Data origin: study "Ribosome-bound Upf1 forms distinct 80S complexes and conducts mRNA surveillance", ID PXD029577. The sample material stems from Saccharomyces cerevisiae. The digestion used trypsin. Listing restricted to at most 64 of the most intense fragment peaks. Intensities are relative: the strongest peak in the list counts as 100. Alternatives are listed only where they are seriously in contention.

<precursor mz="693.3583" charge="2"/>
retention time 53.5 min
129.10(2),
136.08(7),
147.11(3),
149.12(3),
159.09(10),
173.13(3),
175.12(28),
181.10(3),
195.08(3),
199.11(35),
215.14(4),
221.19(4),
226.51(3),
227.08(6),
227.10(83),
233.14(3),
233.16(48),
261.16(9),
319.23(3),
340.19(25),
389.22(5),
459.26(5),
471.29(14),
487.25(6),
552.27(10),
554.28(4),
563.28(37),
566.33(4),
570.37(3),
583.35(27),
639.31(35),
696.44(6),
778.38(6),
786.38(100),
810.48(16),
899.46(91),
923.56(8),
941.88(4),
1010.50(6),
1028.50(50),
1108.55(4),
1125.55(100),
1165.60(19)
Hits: {"FLPEIFSYVDR": "99%"}
PTMs: none | Chemical formula: C67H96N14O18 | Precursor error: -0.5 ppm | Intensity explained: 80% | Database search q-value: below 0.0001 | From protein: General amino-acid permease GAP1 (GAP1, P19145) | Organism: Saccharomyces cerevisiae | Precursor neutral mass: 1384.702 Da | Order not fixed by the main ion series: F1-L2, V9-D10
Peaks accounted for:
129.10(2) ?,
136.08(7) imm Y,
147.11(3) ?,
149.12(3) ?,
159.09(10) ?,
173.13(3) ?,
175.12(28) y1,
181.10(3) ?,
195.08(3) ?,
199.11(35) PE-CO internal,
215.14(4) ?,
221.19(4) ?,
226.51(3) ?,
227.08(6) ?,
227.10(83) PE internal,
233.14(3) ?,
233.16(48) a2,
261.16(9) b2,
319.23(3) ?,
340.19(25) LPE internal,
389.22(5) y3,
459.26(5) a4,
471.29(14) ?,
487.25(6) b4,
552.27(10) y4,
554.28(4) y9-H2O 2+,
563.28(37) y9 2+,
566.33(4) ?,
570.37(3) ?,
583.35(27) ?,
639.31(35) y5,
696.44(6) ?,
778.38(6) ?,
786.38(100) y6,
810.48(16) ?,
899.46(91) y7,
923.56(8) ?,
941.88(4) ?,
1010.50(6) ?,
1028.50(50) y8,
1108.55(4) ?,
1125.55(100) y9,
1165.60(19) ?